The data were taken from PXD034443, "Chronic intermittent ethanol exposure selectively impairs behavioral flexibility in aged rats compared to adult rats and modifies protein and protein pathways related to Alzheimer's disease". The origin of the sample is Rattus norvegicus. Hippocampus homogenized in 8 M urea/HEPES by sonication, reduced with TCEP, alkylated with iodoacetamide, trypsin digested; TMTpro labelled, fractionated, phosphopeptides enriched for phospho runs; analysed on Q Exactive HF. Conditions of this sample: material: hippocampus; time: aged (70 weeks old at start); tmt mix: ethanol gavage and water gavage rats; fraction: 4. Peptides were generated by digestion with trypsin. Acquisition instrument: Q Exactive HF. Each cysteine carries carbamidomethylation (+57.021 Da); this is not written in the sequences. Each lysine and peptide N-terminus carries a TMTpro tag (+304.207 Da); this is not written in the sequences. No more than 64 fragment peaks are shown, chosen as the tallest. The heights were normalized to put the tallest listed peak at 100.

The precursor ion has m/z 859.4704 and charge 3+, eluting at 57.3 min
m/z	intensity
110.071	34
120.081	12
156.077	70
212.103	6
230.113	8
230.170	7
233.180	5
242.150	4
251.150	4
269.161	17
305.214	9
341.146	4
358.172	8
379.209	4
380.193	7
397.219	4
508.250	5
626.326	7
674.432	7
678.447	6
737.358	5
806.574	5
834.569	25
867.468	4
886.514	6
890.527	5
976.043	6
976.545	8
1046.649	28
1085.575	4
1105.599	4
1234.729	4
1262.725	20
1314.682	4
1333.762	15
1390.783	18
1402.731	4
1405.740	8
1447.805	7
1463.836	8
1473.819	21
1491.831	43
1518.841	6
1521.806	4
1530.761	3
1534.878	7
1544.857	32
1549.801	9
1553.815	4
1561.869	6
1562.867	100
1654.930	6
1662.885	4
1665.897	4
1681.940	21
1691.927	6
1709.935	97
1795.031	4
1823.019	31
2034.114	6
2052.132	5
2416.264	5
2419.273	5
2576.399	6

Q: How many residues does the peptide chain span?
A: A total of 18 residues.

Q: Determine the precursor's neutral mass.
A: With 1.00728 as the proton mass, (m/z − 1.00728) × 3 = 2575.389 Da.

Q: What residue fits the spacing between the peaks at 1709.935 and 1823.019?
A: gap=113.084; residue=leucine or isoleucine (L/I); residue mass=113.084

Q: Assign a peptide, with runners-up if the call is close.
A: PKPDSEAGTAFIQTQQLH
Probability: 99%

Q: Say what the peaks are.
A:
110.07 imm(H)
120.08 imm(F)
156.08 y_1
212.10 int QT-H2O
230.11 int QT
242.15 int IQ
251.15 y_2-H2O
269.16 y_2
305.21 intact tag
358.17 int QTQ
379.21 y_3-H2O
380.19 y_3-NH3
397.22 y_3
508.25 y_4-NH3
626.33 y_5
737.36 y_6-NH3
806.57 a_2
834.57 b_2
867.47 y_7
976.04 b_13^2+
976.55 b_13^2+ iso1
1046.65 b_4
1085.58 y_9
1234.73 a_6
1262.73 b_6
1314.68 y_12
1333.76 b_7
1390.78 b_8
1463.84 a_9
1473.82 b_9-H2O
1491.83 b_9
1530.76 y_14
1534.88 a_10
1544.86 b_10-H2O
1562.87 b_10
1681.94 a_11
1691.93 b_11-H2O
1709.94 b_11
1795.03 a_12
1823.02 b_12
2034.11 b_14-H2O
2052.13 b_14
2576.40 prec

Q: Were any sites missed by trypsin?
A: Missed sites: 0.

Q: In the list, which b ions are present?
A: b2, b4, b6, b7, b8, b9, b10, b11, b12, b13 and b14.

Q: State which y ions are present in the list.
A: y1, y2, y3, y5, y7, y9, y12 and y14.